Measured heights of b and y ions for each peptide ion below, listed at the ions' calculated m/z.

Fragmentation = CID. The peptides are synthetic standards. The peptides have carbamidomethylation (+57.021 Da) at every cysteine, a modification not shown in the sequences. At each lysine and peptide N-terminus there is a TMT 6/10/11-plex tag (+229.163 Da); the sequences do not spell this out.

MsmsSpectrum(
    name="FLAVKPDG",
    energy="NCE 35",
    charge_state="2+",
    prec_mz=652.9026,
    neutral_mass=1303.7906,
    peaks=[(288.119, 1, "y3"), (377.239, 8, "b1"), (490.323, 8, "b2"), (509.347, 39, "b5++"), (561.360, 9, "b3"), (615.387, 100, "b7++"), (645.377, 5, "y4"), (660.428, 4, "b4"), (744.445, 5, "y5"), (815.482, 9, "y6"), (928.567, 9, "y7"), (1017.686, 2, "b5")]
)

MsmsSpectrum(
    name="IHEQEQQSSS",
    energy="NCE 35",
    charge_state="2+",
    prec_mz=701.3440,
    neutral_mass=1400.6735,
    peaks=[(280.114, 1, "y3"), (343.254, 5, "b1"), (408.173, 7, "y4"), (433.732, 6, "b5++"), (480.313, 13, "b2"), (497.761, 58, "b6++"), (530.221, 2, "y9++"), (536.231, 6, "y5"), (561.791, 100, "b7++"), (605.307, 94, "b8++"), (609.356, 15, "b3"), (648.823, 45, "b9++"), (665.274, 7, "y6"), (737.414, 20, "b4"), (793.332, 4, "y7"), (866.457, 28, "b5"), (922.375, 4, "y8"), (994.516, 40, "b6"), (1059.434, 4, "y9"), (1122.574, 7, "b7")]
)

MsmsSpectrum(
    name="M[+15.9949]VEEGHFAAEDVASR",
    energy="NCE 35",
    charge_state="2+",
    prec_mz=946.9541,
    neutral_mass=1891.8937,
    peaks=[(432.257, 100, "y4"), (547.283, 25, "y5"), (734.359, 25, "b4"), (818.400, 25, "y8"), (965.469, 25, "y9"), (1159.549, 75, "y11"), (1288.592, 50, "y12"), (1461.652, 50, "b11")]
)

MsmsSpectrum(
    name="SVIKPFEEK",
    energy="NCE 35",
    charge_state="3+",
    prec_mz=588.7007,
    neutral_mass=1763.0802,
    peaks=[(317.202, 12, "b1"), (376.276, 28, "y1"), (416.271, 17, "b2"), (439.745, 4, "y5++"), (443.810, 100, "b4++"), (492.336, 4, "b5++"), (505.318, 27, "y2"), (529.355, 18, "b3"), (565.871, 13, "b6++"), (618.374, 29, "y6++"), (630.392, 46, "b7++"), (634.361, 17, "y3"), (674.916, 30, "y7++"), (694.913, 24, "b8++"), (724.450, 28, "y8++"), (781.429, 8, "y4"), (878.482, 70, "y5"), (886.613, 8, "b4"), (1235.740, 2, "y6")]
)

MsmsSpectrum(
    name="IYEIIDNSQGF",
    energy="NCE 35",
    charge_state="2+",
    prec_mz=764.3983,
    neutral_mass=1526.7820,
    peaks=[(343.254, 9, "b1"), (351.166, 6, "y3"), (438.198, 11, "y4"), (506.318, 9, "b2"), (552.241, 9, "y5"), (635.360, 20, "b3"), (667.268, 52, "y6"), (748.444, 48, "b4"), (780.352, 19, "y7"), (861.528, 100, "b5"), (893.436, 9, "y8"), (976.555, 24, "b6"), (1022.479, 6, "y9"), (1090.598, 28, "b7"), (1177.630, 19, "b8"), (1185.542, 6, "y10"), (1305.689, 4, "b9")]
)

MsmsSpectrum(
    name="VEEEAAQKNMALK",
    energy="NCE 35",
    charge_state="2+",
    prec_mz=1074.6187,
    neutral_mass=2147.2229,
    peaks=[(329.239, 7, "b1"), (376.276, 52, "y1"), (458.281, 31, "b2"), (489.360, 38, "y2"), (560.397, 27, "y3"), (581.873, 1, "y6++"), (587.324, 37, "b3"), (645.902, 16, "y7++"), (672.382, 13, "b8++"), (681.421, 12, "y8++"), (691.437, 30, "y4"), (716.366, 100, "b4"), (716.939, 30, "y9++"), (729.404, 33, "b9++"), (781.460, 51, "y10++"), (787.404, 63, "b5"), (794.924, 34, "b10++"), (805.480, 54, "y5"), (830.442, 75, "b11++"), (845.982, 35, "y11++"), (858.441, 47, "b6"), (886.984, 47, "b12++"), (910.503, 22, "y12++"), (986.499, 45, "b7"), (1162.738, 41, "y6"), (1290.797, 37, "y7"), (1343.757, 37, "b8"), (1361.834, 41, "y8"), (1432.871, 47, "y9"), (1457.800, 36, "b9"), (1561.914, 25, "y10"), (1588.840, 24, "b10"), (1659.878, 39, "b11"), (1690.956, 18, "y11"), (1772.962, 57, "b12"), (1819.999, 14, "y12")]
)

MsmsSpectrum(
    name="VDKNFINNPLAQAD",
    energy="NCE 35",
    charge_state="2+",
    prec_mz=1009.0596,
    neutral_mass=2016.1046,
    peaks=[(329.239, 4, "b1"), (404.178, 1, "y4"), (444.266, 14, "b2"), (517.262, 4, "y5"), (614.314, 60, "y6"), (645.385, 8, "b7++"), (702.406, 69, "b8++"), (728.357, 7, "y7"), (750.932, 31, "b9++"), (787.430, 4, "y12++"), (801.523, 7, "b3"), (807.474, 51, "b10++"), (842.400, 57, "y8"), (842.993, 32, "b11++"), (844.944, 5, "y13++"), (907.022, 100, "b12++"), (915.566, 11, "b4"), (942.541, 95, "b13++"), (955.484, 12, "y9"), (1062.635, 12, "b5"), (1102.553, 4, "y10"), (1175.719, 16, "b6"), (1216.596, 3, "y11"), (1289.762, 14, "b7"), (1403.805, 35, "b8"), (1500.858, 1, "b9"), (1573.854, 10, "y12"), (1613.942, 1, "b10"), (1684.979, 4, "b11"), (1688.880, 3, "y13")]
)

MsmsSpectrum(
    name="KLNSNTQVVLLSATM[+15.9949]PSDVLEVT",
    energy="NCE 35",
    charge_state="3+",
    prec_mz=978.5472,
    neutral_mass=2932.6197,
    peaks=[(622.872, 5, "b7++"), (672.406, 8, "b8++"), (721.940, 15, "b9++"), (778.482, 22, "b10++"), (835.024, 48, "b11++"), (859.441, 41, "y8"), (878.540, 17, "b12++"), (901.587, 2, "b4"), (914.059, 7, "b13++"), (964.583, 5, "b14++"), (1006.476, 7, "y9"), (1038.100, 100, "b15++"), (1107.524, 7, "y10"), (1130.143, 1, "b17++"), (1178.561, 6, "y11"), (1187.656, 2, "b18++"), (1237.190, 8, "b19++"), (1265.593, 16, "y12"), (1293.733, 5, "b20++"), (1358.254, 6, "b21++"), (1378.677, 3, "y13"), (1491.761, 2, "y14")]
)

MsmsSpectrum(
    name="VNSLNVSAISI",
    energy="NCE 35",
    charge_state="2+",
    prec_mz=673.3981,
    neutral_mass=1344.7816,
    peaks=[(219.134, 8, "y2"), (332.218, 15, "y3"), (490.287, 31, "y5"), (589.356, 8, "y6"), (643.398, 15, "b4"), (757.441, 15, "b5"), (856.509, 62, "b6"), (943.541, 15, "b7"), (1014.578, 100, "b8"), (1127.662, 31, "b9")]
)

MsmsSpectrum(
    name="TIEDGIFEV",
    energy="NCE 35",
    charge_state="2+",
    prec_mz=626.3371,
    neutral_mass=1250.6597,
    peaks=[(247.129, 8, "y2"), (331.218, 3, "b1"), (394.197, 30, "y3"), (444.302, 3, "b2"), (507.281, 5, "y4"), (564.303, 5, "y5"), (573.345, 10, "b3"), (679.330, 5, "y6"), (688.371, 3, "b4"), (745.393, 2, "b5"), (808.372, 2, "y7"), (858.477, 100, "b6"), (921.456, 3, "y8"), (1005.545, 52, "b7"), (1134.588, 5, "b8")]
)

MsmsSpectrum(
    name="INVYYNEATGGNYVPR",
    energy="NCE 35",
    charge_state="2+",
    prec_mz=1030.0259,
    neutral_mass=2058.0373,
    peaks=[(343.254, 13, "b1"), (371.240, 1, "y3"), (457.297, 25, "b2"), (467.741, 1, "y9++"), (534.303, 5, "y4"), (556.366, 26, "b3"), (589.283, 5, "y11++"), (648.346, 3, "y5"), (705.368, 5, "y6"), (719.429, 31, "b4"), (752.347, 3, "y13++"), (762.389, 9, "y7"), (801.881, 8, "y14++"), (858.902, 4, "y15++"), (863.437, 16, "y8"), (882.492, 25, "b5"), (934.474, 31, "y9"), (996.535, 100, "b6"), (1063.517, 11, "y10"), (1125.578, 22, "b7"), (1177.560, 24, "y11"), (1196.615, 13, "b8"), (1297.663, 5, "b9"), (1340.623, 25, "y12"), (1354.684, 4, "b10"), (1503.686, 28, "y13"), (1525.748, 5, "b12"), (1602.755, 10, "y14"), (1688.812, 4, "b13"), (1716.798, 28, "y15"), (1787.880, 10, "b14"), (1884.933, 5, "b15")]
)